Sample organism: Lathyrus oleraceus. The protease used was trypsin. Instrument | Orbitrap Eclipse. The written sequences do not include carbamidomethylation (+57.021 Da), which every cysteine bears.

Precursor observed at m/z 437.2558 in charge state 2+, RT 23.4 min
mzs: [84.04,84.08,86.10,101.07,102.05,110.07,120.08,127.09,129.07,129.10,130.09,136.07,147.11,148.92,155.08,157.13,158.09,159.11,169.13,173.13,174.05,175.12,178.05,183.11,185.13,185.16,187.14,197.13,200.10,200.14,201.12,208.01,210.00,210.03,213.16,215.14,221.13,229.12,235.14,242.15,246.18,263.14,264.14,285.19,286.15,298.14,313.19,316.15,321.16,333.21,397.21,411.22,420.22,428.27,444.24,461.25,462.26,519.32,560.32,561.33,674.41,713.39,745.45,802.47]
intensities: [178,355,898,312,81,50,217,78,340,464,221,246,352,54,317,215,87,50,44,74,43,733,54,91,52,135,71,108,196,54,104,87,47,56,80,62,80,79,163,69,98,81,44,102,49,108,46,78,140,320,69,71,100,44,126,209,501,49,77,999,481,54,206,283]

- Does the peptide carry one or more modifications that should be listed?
  Yes, as follows: deamidation on Q6.

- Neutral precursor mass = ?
  Result 872.497 Da; calc: (m/z − 1.00728) × 2.

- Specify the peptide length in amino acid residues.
  It has 9 residues.

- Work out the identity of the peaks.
  y1 at 147.11, y2 at 246.18, y3 at 333.21, y4 at 462.26, y5 at 561.33, y6 at 674.41, y7 at 745.45, y8 at 802.47, b2 at 129.07, b3 at 200.10, b4 at 313.19, y1-H2O at 129.10, y1-NH3 at 130.09, y4-H2O at 444.24, a2 at 101.07, a4 at 285.19, AL-CO internal at 157.13, AL internal at 185.13, LV-CO internal at 185.16, VQ(+0.98)-CO internal at 201.12, LV internal at 213.16, VQ(+0.98) internal at 229.12, GAL internal at 242.15, VQ(+0.98)S-H2O internal at 298.14, VQ(+0.98)S internal at 316.15, imm(K-NH3) at 84.08, imm(L/I) at 86.10

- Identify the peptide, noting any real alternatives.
  AGALVQ(+0.98)SVK, confident